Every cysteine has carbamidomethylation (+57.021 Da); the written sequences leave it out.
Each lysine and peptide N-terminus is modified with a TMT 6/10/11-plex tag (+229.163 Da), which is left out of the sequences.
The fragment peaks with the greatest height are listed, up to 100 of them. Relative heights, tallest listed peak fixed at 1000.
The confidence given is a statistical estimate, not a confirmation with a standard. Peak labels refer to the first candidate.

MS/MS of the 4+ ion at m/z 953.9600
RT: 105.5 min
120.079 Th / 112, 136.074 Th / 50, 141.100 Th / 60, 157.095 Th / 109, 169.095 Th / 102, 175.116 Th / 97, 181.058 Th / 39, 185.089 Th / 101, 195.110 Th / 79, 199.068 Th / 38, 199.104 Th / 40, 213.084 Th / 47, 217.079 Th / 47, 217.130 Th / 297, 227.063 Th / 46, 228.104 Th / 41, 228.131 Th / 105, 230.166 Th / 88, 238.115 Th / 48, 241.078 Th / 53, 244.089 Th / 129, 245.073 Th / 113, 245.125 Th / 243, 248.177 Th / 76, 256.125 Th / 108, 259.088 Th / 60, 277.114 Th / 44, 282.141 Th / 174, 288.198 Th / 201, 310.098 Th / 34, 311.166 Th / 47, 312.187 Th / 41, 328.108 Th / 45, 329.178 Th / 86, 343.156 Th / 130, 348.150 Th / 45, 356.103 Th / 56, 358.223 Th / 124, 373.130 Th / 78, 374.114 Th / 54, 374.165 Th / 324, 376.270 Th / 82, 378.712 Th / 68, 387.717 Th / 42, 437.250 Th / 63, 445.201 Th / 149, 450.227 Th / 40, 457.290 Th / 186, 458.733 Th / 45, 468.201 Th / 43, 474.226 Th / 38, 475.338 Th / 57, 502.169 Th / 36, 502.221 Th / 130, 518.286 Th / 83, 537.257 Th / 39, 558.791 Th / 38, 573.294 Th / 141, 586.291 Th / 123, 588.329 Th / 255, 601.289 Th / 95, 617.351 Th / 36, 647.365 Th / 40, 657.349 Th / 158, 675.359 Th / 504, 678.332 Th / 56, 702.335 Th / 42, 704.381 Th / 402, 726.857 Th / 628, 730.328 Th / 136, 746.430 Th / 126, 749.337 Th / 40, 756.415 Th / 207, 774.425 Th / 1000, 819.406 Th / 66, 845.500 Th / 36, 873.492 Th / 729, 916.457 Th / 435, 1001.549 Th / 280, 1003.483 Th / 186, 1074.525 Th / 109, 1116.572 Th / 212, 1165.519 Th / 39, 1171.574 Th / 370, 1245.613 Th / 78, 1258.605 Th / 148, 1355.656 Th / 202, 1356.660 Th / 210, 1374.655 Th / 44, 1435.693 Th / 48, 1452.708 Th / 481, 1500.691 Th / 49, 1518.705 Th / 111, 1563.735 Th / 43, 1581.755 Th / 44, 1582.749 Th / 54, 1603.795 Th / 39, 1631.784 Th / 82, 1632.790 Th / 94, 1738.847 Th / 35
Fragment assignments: 175.116 is y1 | 288.198 is y2 | 518.286 is y4 | 617.351 is y5 | 704.381 is y6 | 819.406 is y7 | 916.457 is y8 | 458.733 is y8^2 | 1003.483 is y9 | 1074.525 is y10 | 1171.574 is y11 | 586.291 is y11^2 | 1258.605 is y12 | 1355.656 is y13 | 678.332 is y13^2 | 1452.708 is y14 | 726.857 is y14^2 | 1581.755 is y15 | 358.223 is b1 | 457.290 is b2 | 588.329 is b3 | 675.359 is b4 | 774.425 is b5 | 873.492 is b6 | 1001.549 is b7 | 1116.572 is b8 | 1245.613 is b9 | 1374.655 is b10 | 1518.705 is b12 | 1631.784 is b13 | 1435.693 is y14-17 | 1563.735 is y15-18 | 657.349 is b4-18 | 756.415 is b5-18 | 1500.691 is b12-18 | 647.365 is a4 | 746.430 is a5 | 845.500 is a6 | 1603.795 is a13 | 141.100 is internal PA-28 | 157.095 is internal GV | 169.095 is internal PA | 185.089 is internal PS | 195.110 is internal PP | 199.068 is internal ES-18 | 213.084 is internal PD | 217.079 is internal ES | 217.130 is internal PF-28 | 227.063 is internal DE-18 | 228.131 is internal VQ | 238.115 is internal SPA-18 | 241.078 is internal EE-18 | 244.089 is internal QD | 245.073 is internal DE | 245.125 is internal PF | 256.125 is internal SPA | 259.088 is internal EE | 277.114 is internal FE | 282.141 is internal PPS | 343.156 is internal VQD | 348.150 is internal FEA | 356.103 is internal DEE-18 | 373.130 is internal QDE | 374.114 is internal DEE | 374.165 is internal PFE | 445.201 is internal PFEA | 450.227 is internal PPSPA | 468.201 is internal PASPD | 502.169 is internal QDEE | 502.221 is internal PFEAG | 537.257 is internal PPSPAS | 601.289 is internal PFEAGV | 120.079 is imm F | 230.166 is cleaved tag | 1356.660 is y13 isotope | 1582.749 is y15 isotope | 1632.790 is b13 isotope
Plausible peptides:
#1 QVMSVVQDEESGLPFEAGVEPPSPASPDSVTELR (almost certain)
Molecular formula: C162[13C]4H263N40[15N]O59S
Measured neutral mass: 3811.811 Da

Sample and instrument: Species of origin: Mus musculus. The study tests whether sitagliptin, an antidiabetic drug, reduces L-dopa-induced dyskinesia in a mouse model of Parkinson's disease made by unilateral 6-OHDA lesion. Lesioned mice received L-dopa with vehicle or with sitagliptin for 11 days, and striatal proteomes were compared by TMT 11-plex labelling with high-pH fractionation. Striatal proteins digested on S-Trap with trypsin/LysC, TMT 11-plex labelled, pooled, high-pH reversed-phase fractionated into 24 fractions; nanoLC on C18 with Orbitrap Exploris 240 plus FAIMS Pro (CV -45/-60), HCD MS/MS. The sample: run type: fraction series; material: striatum; mixed conditions: vehicle + L-dopa and sitagliptin + L-dopa; fraction: fraction 07. Proteins were proteolysed with trypsin. The instrument was Orbitrap Exploris 240, and the fragmentation method was HCD.